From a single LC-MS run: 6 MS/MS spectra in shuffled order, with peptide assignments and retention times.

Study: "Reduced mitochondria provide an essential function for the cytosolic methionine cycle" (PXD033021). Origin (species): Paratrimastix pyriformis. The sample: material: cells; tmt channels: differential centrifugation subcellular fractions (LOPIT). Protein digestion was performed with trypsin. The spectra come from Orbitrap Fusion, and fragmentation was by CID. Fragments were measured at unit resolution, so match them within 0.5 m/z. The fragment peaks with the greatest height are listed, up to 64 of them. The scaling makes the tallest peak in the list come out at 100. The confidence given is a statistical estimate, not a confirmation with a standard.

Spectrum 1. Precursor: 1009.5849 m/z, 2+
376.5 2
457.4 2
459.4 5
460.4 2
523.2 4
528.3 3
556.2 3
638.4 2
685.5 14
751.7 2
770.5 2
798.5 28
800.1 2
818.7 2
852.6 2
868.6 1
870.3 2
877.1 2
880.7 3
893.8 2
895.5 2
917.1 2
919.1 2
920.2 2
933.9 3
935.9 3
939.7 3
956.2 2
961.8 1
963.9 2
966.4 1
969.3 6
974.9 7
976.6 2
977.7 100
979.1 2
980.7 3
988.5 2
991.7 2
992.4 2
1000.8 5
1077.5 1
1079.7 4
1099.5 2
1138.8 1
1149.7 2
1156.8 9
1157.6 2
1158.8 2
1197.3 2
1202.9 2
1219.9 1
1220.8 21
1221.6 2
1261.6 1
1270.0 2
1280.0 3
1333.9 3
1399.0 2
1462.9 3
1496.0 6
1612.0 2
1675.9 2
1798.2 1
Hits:
1. (+229.16)-INVEIPALSITDM(+15.99)K(+229.16) 99%
Interpreted peaks: y1 376.5, a3 528.3, y3 638.4, b4 685.5, b5 798.5, y5 852.6, b6 895.5, y6 939.7, precursor-18(2+) 1000.8, b8 1079.7, y9 1220.8, y9 isotope 1221.6, b10 1280.0, y10 1333.9, y11 1462.9, b12 1496.0
tR = 137.5 min

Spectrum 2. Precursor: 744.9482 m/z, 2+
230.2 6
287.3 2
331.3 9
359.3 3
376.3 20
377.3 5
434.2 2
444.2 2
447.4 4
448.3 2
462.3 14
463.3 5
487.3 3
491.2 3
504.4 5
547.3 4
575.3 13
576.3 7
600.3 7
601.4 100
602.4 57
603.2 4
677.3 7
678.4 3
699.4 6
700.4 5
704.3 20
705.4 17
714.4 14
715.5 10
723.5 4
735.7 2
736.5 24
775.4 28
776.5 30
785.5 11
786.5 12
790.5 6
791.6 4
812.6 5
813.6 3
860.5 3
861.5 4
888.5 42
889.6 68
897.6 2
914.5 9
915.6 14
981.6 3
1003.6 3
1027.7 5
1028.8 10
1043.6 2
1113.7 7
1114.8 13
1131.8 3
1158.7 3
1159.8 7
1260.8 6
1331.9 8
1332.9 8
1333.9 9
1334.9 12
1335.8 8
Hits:
1. (+229.16)-TMIEALPGAK(+229.16) 99%
Interpreted peaks: b1 331.3, y1-17 359.3, y1 376.3, y1 isotope 377.3, a2 434.2, b2-18 444.2, y2 447.4, b2 462.3, b2 isotope 463.3, y3-17 487.3, y3 504.4, a3 547.3, b3 575.3, y4 601.4, b4 704.3, y5 714.4, b5 775.4, y6 785.5, a6 860.5, b6 888.5, y7-17 897.6, y7 914.5, y8 1027.7, b9 1113.7, y9 1158.7
tR = 99.5 min

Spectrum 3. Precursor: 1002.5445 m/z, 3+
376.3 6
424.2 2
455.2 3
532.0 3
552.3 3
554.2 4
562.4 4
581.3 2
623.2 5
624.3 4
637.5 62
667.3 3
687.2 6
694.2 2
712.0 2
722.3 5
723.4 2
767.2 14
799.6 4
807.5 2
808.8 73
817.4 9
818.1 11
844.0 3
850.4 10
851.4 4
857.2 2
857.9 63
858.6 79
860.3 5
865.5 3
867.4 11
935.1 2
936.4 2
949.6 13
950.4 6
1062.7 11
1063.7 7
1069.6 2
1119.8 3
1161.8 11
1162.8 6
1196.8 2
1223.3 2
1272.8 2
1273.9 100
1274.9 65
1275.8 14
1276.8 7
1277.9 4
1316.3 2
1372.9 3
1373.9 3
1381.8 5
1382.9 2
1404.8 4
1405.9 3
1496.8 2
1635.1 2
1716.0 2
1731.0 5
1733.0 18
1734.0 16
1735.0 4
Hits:
1. (+229.16)-LAGYDTVIVDQQTVPGGLVQC(+57.02)WK(+229.16) 99%
Interpreted peaks: y1 376.3, y2 562.4, y9(2+) 637.5, y10(2+) 687.2, y3 722.3, y3 isotope 723.4, b12(2+) 767.2, b13-18(2+) 808.8, b13(2+) 817.4, y4 or b6 850.4, b14-18(2+) 857.9, y13(2+) 865.5, b14(2+) 867.4, b16-18(2+) 935.1, y5 or b7 949.6, y6 or b8 1062.7, y7 1119.8, b9 1161.8, b9 isotope 1162.8, y9 1273.9, y9 isotope 1274.9, y10 1372.9, b11 1404.8, b11 isotope 1405.9, b14 1733.0, b14 isotope 1734.0
tR = 145.3 min

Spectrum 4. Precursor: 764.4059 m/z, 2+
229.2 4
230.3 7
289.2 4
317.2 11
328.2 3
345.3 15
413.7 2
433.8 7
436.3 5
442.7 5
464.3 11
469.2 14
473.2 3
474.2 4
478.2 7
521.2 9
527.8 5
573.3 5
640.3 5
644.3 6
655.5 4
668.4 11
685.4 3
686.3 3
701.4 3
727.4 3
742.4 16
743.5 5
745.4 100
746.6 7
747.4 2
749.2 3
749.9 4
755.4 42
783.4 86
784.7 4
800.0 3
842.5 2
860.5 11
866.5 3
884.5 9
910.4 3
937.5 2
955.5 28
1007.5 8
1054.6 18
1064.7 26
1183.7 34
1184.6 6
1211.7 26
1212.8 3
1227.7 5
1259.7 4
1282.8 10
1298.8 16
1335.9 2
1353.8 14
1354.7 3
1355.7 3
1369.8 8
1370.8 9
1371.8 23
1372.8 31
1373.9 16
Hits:
1. (+229.16)-SFGFDTAVEVAR 99%
Interpreted peaks: y2-17 229.2, a1 289.2, b1 317.2, y3-17 328.2, y3 345.3, a2 436.3, b2 464.3, y4 474.2, b3 521.2, y5 573.3, a4 640.3, y6 644.3, b4 668.4, y7-18 727.4, y7 745.4, y7 isotope 746.6, precursor-18(2+) 755.4, b5 783.4, y8-18 842.5, y8 860.5, b6-18 866.5, b6 884.5, b7-18 937.5, b7 955.5, y9 1007.5, b8 1054.6, y10 1064.7, b9 1183.7, b9 isotope 1184.6, y11 1211.7, y11 isotope 1212.8, b10 1282.8, b11-18 1335.9, b11 1353.8, b11 isotope 1354.7
tR = 107.9 min

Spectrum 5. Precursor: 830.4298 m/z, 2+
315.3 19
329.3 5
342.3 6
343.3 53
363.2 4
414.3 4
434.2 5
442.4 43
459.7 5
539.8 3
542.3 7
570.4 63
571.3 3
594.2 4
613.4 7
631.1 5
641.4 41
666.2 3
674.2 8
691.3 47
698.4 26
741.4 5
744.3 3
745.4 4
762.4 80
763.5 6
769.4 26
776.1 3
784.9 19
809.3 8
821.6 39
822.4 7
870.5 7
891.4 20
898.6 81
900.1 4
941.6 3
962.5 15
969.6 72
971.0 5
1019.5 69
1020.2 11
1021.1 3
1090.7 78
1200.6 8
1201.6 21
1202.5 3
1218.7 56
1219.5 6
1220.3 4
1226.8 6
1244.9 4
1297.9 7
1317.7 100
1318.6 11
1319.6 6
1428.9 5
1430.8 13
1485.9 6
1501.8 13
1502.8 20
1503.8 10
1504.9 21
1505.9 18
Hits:
1. (+229.16)-IVQAGAEAPC(+57.02)AMGR 99%
Interpreted peaks: a1 315.3, b1 343.3, y3 363.2, a2 414.3, y4 434.2, b2 442.4, b3 570.4, b3 isotope 571.3, y5 594.2, a4 613.4, b4 641.4, y6 691.3, b5 698.4, a6 741.4, y7-18 744.3, y7-17 745.4, y7 762.4, y7 isotope 763.5, b6 769.4, precursor-18(2+) 821.6, a7 870.5, y8 891.4, b7 898.6, a8 941.6, y9 962.5, b8 969.6, y10 1019.5, y11 1090.7, y12-18 1200.6, y12-17 1201.6, y12-17 isotope 1202.5, y12 1218.7, b10 1226.8, y13 1317.7, y13 isotope 1318.6, b13 1485.9
tR = 79.4 min

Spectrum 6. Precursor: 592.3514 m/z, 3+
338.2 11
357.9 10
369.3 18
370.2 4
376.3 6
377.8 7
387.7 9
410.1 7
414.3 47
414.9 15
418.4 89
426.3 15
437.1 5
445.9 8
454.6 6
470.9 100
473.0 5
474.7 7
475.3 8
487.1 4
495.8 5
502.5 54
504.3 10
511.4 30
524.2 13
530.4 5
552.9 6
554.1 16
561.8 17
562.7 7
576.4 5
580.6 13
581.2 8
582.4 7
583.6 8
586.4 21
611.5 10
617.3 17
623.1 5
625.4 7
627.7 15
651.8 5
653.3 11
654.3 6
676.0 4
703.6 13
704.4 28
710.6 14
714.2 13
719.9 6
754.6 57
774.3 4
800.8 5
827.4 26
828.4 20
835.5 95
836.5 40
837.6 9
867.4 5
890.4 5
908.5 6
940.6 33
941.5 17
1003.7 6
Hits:
1. (+229.16)-EAVQGLIPLAQGPPR 99%
Interpreted peaks: y3 369.3, y3 isotope 370.2, b6(2+) 414.3, y8(2+) 418.4, y4 426.3, b7(2+) 470.9, precursor-18(3+) 586.4, b10(2+) 611.5, y6 625.4, b6 827.4, y8 835.5, y8 isotope 836.5, b7 940.6, b7 isotope 941.5
tR = 114.0 min